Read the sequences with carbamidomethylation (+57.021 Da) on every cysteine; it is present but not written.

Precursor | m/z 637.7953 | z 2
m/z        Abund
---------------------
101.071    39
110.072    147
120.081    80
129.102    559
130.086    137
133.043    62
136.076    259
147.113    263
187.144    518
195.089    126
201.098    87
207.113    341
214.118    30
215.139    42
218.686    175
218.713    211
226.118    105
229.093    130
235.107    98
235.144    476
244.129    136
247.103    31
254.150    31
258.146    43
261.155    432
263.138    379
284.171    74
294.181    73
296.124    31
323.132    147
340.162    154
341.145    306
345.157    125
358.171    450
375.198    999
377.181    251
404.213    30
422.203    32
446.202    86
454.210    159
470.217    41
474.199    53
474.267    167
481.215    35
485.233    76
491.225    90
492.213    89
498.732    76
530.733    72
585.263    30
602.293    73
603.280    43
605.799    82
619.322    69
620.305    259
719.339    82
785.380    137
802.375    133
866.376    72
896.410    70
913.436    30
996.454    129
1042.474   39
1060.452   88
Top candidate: TIGHM(ox)WEQEK
Assignment confidence: high
PTMs: oxidation on M5; Precursor error: -0.1 ppm; Matched intensity: 27%; Organism: Drosophila melanogaster
Assignments: 147.113 is y1 | 404.213 is y3 | 719.339 is y5 | 866.376 is y6 | 1060.452 is y8 | 530.733 is y8^2 | 215.139 is b2 | 129.102 is y1-H2O | 130.086 is y1-NH3 | 258.146 is y2-H2O | 802.375 is y6-CH4SO | 996.454 is y8-CH4SO | 498.732 is y8-CH4SO^2 | 254.150 is b3-H2O | 491.225 is b8-H2O^2 | 187.144 is a2 | 605.799 is precursor-CH4SO^2 | 101.071 is imm(Q) | 110.072 is imm(H)

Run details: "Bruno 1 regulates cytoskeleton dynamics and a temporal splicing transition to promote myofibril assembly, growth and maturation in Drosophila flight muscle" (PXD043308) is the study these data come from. Derived from Drosophila melanogaster. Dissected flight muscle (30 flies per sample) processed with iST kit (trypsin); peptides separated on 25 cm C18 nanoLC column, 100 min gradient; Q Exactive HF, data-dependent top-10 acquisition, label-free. Proteins were cut into peptides with trypsin. Instrument and fragmentation method: Q Exactive HF, HCD.